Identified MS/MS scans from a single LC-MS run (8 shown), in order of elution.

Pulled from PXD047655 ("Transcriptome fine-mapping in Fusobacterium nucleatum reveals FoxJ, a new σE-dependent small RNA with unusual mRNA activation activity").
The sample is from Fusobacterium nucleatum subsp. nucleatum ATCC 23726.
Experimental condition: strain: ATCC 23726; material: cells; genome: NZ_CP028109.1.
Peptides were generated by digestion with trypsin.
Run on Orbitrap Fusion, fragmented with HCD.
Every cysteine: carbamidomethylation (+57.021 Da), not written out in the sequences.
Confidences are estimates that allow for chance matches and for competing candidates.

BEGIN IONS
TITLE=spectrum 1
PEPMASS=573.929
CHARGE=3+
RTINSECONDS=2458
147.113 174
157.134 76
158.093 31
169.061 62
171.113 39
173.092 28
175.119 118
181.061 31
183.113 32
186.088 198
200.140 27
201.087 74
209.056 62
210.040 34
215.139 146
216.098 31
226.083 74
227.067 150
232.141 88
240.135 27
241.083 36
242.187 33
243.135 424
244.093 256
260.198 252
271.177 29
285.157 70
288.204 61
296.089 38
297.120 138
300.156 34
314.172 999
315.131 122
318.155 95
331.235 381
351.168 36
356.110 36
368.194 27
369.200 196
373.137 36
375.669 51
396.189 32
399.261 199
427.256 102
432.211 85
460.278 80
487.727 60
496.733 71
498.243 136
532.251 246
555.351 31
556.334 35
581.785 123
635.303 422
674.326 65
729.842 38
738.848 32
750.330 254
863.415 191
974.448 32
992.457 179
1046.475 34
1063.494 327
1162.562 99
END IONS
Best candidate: DQEGQVAEIDHEHGR
Probability correct: 99%
Calculated mass: 1718.7608 Da | Backbone bonds with an ion: 12 of 14 | Source protein: Transcription termination/antitermination protein NusG (nusG, D5RF69) | Organism: Fusobacterium nucleatum
Interpreted peaks: 175.12 y(1) | 232.14 y(2) | 369.20 y(3) | 498.24 y(4) | 635.30 y(5) | 318.16 y(5)++ | 750.33 y(6) | 375.67 y(6)++ | 863.42 y(7) | 432.21 y(7)++ | 992.46 y(8) | 496.73 y(8)++ | 1063.49 y(9) | 532.25 y(9)++ | 1162.56 y(10) | 581.79 y(10)++ | 674.33 y(12)++ | 738.85 y(13)++ | 244.09 b(2) | 373.14 b(3) | 158.09 y(1)-NH3 | 974.45 y(8)-H2O | 487.73 y(8)-H2O++ | 1046.48 y(9)-NH3 | 729.84 y(13)-H2O++ | 226.08 b(2)-H2O | 227.07 b(2)-NH3 | 356.11 b(3)-NH3 | 216.10 a(2) | 171.11 internal-VA | 173.09 internal-AE-CO | 186.09 internal-GQ | 201.09 internal-AE | 215.14 internal-EI-CO | 243.14 internal-EI | 285.16 internal-GQV | 297.12 internal-QEG-H2O | 300.16 internal-VAE | 314.17 internal-AEI | 315.13 internal-QEG

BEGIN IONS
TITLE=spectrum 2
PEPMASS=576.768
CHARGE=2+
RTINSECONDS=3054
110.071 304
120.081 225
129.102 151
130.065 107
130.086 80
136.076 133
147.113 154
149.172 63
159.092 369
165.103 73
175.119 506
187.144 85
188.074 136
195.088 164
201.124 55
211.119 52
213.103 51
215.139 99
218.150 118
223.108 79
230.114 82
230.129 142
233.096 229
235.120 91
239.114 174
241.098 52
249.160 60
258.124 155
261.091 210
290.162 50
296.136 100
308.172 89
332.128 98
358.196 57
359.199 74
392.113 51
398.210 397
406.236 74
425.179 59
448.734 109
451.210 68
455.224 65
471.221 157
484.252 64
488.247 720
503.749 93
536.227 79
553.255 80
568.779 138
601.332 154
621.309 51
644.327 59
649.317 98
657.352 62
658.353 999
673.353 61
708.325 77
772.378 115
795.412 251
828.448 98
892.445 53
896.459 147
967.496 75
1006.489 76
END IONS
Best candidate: MEAIDEM(ox)VAK
Probability correct: 90%
Calculated mass: 1151.5202 Da | Backbone bonds with an ion: 5 of 9 | Source protein: Phosphoenolpyruvate-dependent sugar phosphotransferase system, EIIA 2 (fruA, D5RB98) | Organism: Fusobacterium nucleatum
Interpreted peaks: 147.11 y(1) | 218.15 y(2) | 708.33 y(6) | 892.45 y(8) | 261.09 b(2) | 332.13 b(3) | 129.10 y(1)-H2O | 130.09 y(1)-NH3 | 201.12 y(2)-NH3 | 644.33 y(6)-CH4SO | 828.45 y(8)-CH4SO | 233.10 a(2)

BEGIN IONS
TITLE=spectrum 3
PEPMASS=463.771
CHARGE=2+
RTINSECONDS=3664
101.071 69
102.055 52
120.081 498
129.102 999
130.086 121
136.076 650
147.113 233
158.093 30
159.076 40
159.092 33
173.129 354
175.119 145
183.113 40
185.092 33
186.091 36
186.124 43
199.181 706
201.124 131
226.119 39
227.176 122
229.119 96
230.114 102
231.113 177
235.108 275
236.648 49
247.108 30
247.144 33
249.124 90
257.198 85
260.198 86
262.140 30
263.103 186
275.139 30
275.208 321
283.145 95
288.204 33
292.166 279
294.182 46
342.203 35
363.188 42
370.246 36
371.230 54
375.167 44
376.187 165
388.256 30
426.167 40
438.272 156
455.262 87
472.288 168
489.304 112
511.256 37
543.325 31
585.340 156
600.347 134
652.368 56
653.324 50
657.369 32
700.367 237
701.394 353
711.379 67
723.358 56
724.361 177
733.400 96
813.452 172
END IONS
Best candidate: ILDFYKK
Probability correct: 98%
Calculated mass: 925.5273 Da | Backbone bonds with an ion: 6 of 6 | Source protein: Peptidase S8/S53 domain-containing protein (HMPREF0397_0100, D5RA65) | Organism: Fusobacterium nucleatum
Interpreted peaks: 147.11 y(1) | 275.21 y(2) | 438.27 y(3) | 585.34 y(4) | 700.37 y(5) | 813.45 y(6) | 227.18 b(2) | 342.20 b(3) | 129.10 y(1)-H2O | 130.09 y(1)-NH3 | 257.20 y(2)-H2O | 199.18 a(2) | 455.26 prec-NH3++ | 376.19 internal-LDF | 426.17 internal-DFY | 120.08 immonium F | 136.08 immonium Y

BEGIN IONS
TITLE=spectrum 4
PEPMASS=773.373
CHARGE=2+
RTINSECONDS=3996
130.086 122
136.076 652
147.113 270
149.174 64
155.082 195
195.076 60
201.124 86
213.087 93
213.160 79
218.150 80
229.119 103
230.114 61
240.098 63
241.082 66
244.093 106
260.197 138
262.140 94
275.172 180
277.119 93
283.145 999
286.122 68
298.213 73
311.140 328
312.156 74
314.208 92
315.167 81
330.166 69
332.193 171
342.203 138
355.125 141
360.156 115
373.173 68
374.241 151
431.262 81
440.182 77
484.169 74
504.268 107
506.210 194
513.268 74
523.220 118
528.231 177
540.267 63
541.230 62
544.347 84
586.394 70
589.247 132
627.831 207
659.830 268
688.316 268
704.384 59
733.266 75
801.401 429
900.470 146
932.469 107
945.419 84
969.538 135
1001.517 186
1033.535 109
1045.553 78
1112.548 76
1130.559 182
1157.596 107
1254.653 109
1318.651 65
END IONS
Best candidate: QENELNNSIDEIK
Probability correct: 99%
Calculated mass: 1544.7318 Da | Backbone bonds with an ion: 6 of 12 | Source protein: Stage II sporulation protein E (rsbU, D5RCK9) | Organism: Fusobacterium nucleatum
Interpreted peaks: 147.11 y(1) | 260.20 y(2) | 504.27 y(4) | 704.38 y(6) | 932.47 y(8) | 1045.55 y(9) | 130.09 y(1)-NH3 | 801.40 y(7)-NH3 | 240.10 b(2)-H2O | 241.08 b(2)-NH3 | 355.13 b(3)-NH3 | 484.17 b(4)-NH3 | 230.11 a(2)
Apparently also in the isolation window: KVPGMGGAM(ox)DLVVGAK (2+, m/z 773.41): 218.15 y(2) | 275.17 y(3) | 374.24 y(4) | 586.39 y(6) | 1033.54 y(11) | 1318.65 y(14)

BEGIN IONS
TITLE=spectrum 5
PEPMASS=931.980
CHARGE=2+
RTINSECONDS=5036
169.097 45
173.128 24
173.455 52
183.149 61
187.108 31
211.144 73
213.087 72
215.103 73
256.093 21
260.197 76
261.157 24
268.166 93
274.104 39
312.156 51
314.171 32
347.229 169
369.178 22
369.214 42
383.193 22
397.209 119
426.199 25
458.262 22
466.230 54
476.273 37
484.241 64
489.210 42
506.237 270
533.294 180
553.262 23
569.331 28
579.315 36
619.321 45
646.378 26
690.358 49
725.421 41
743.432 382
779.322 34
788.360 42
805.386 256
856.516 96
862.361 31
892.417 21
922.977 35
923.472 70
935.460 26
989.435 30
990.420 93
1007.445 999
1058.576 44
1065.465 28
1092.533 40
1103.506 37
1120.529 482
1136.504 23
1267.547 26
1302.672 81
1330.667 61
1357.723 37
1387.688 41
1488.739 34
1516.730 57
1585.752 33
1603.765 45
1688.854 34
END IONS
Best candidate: RYADLADSDIPLGESLK
Probability correct: 99%
Calculated mass: 1861.9422 Da | Backbone bonds with an ion: 12 of 16 | Source protein: 2,3-bisphosphoglycerate-dependent phosphoglycerate mutase (gpmA, Q8RFG9) | Organism: Fusobacterium nucleatum
Interpreted peaks: 260.20 y(2) | 347.23 y(3) | 476.27 y(4) | 533.29 y(5) | 646.38 y(6) | 743.43 y(7) | 856.52 y(8) | 1058.58 y(10) | 1357.72 y(13) | 506.24 b(4) | 619.32 b(5) | 690.36 b(6) | 805.39 b(7) | 892.42 b(8) | 1007.45 b(9) | 1120.53 b(10) | 1330.67 b(12) | 1387.69 b(13) | 1516.73 b(14) | 1603.77 b(15) | 458.26 y(4)-H2O | 725.42 y(7)-H2O | 1688.85 y(16)-H2O | 489.21 b(4)-NH3 | 788.36 b(7)-NH3 | 989.44 b(9)-H2O | 990.42 b(9)-NH3 | 1103.51 b(10)-NH3 | 1585.75 b(15)-H2O | 1092.53 a(10) | 1302.67 a(12) | 1488.74 a(14) | 922.98 prec-H2O++ | 923.47 prec-NH3++ | 183.15 internal-IP-CO | 211.14 internal-IP | 256.09 internal-ADS-H2O | 268.17 internal-PLG | 274.10 internal-ADS | 397.21 internal-PLGE | 484.24 internal-PLGES

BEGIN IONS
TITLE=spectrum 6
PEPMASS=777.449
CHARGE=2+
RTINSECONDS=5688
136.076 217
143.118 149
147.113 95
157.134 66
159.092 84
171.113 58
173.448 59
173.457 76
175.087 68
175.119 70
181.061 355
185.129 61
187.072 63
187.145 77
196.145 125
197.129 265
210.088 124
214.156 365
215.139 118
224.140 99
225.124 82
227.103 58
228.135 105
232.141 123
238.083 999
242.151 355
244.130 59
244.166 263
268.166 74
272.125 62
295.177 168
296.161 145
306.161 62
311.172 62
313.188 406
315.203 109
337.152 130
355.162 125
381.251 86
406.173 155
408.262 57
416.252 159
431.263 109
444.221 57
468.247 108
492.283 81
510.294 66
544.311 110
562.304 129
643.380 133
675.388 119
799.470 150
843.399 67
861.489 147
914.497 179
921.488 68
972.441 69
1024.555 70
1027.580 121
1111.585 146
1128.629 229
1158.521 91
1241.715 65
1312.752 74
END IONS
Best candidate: QLAITLDGVVQTAPK
Probability correct: 99%
Calculated mass: 1552.8825 Da | Backbone bonds with an ion: 12 of 14 | Source protein: Protein translocase subunit SecD (secD, D5RBP1) | Organism: Fusobacterium nucleatum
Interpreted peaks: 147.11 y(1) | 244.17 y(2) | 315.20 y(3) | 416.25 y(4) | 544.31 y(5) | 643.38 y(6) | 799.47 y(8) | 914.50 y(9) | 1027.58 y(10) | 1128.63 y(11) | 1241.72 y(12) | 1312.75 y(13) | 242.15 b(2) | 313.19 b(3) | 224.14 b(2)-H2O | 225.12 b(2)-NH3 | 295.18 b(3)-H2O | 296.16 b(3)-NH3 | 408.26 b(4)-H2O | 510.29 b(5)-NH3 | 214.16 a(2) | 157.13 internal-LA-CO | 185.13 internal-LA | 187.15 internal-IT-CO | 197.13 internal-IT-H2O | 215.14 internal-IT | 228.14 internal-VQ | 272.13 internal-DGV

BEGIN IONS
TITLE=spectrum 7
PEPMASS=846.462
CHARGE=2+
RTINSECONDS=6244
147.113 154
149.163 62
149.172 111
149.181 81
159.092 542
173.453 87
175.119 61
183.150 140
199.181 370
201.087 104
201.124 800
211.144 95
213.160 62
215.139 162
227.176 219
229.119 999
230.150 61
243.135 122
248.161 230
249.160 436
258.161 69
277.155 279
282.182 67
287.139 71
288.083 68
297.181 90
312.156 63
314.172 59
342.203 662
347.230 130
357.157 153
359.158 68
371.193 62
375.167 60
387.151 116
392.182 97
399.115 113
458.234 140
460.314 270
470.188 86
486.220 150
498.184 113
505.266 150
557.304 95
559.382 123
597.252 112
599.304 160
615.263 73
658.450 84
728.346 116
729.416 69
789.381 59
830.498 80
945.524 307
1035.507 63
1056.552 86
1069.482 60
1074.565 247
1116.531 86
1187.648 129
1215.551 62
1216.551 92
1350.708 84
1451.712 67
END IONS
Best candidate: DIIYLEDGDVVLVTK
Probability correct: 99%
Calculated mass: 1690.9029 Da | Backbone bonds with an ion: 12 of 14 | Source protein: Glutamine--fructose-6-phosphate aminotransferase [isomerizing] (glmS, Q8RG65) | Organism: Fusobacterium nucleatum
Interpreted peaks: 147.11 y(1) | 248.16 y(2) | 347.23 y(3) | 460.31 y(4) | 559.38 y(5) | 658.45 y(6) | 830.50 y(8) | 945.52 y(9) | 1074.57 y(10) | 1187.65 y(11) | 1350.71 y(12) | 229.12 b(2) | 342.20 b(3) | 505.27 b(4) | 230.15 y(2)-H2O | 1056.55 y(10)-H2O | 201.12 a(2) | 199.18 internal-II-CO | 213.16 internal-VL | 215.14 internal-LE-CO | 227.18 internal-II | 243.14 internal-LE | 249.16 internal-IY-CO | 277.16 internal-IY | 288.08 internal-DGD | 314.17 internal-DVV | 371.19 internal-GDVV | 387.15 internal-DGDV

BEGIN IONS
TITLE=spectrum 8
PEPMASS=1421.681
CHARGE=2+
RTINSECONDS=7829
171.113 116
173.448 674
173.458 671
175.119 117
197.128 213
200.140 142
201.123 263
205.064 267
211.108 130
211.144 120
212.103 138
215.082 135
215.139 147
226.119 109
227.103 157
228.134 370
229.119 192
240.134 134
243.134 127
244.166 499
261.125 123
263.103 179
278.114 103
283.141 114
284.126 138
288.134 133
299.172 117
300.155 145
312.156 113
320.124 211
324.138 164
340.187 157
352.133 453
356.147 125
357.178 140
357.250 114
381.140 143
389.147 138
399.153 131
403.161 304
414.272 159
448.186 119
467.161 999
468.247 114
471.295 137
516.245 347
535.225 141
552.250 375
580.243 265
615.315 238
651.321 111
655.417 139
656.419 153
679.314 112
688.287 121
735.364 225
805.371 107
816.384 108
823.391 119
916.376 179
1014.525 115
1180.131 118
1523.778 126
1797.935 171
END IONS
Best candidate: M(ox)GFDIVDGPEIETVEYNFDALNIPK
Probability correct: 90%
Calculated mass: 2841.3419 Da | Backbone bonds with an ion: 10 of 24 | Source protein: Phenylalanine--tRNA ligase alpha subunit (pheS, Q8RHB4) | Organism: Fusobacterium nucleatum
Interpreted peaks: 244.17 y(2) | 357.25 y(3) | 471.30 y(4) | 655.42 y(6) | 1523.78 y(13) | 205.06 b(2) | 352.13 b(3) | 467.16 b(4) | 580.24 b(5) | 679.31 b(6) | 1014.53 y(9)-NH3 | 288.13 b(3)-CH4SO | 403.16 b(4)-CH4SO | 516.25 b(5)-CH4SO | 615.32 b(6)-CH4SO | 324.14 a(3) | 552.25 a(5) | 651.32 a(6) | 284.13 internal-GPE | 299.17 internal-ALN | 300.16 internal-DAL | 320.12 internal-GFD | 340.19 internal-PEI | 399.15 internal-DGPE | 448.19 internal-NFDA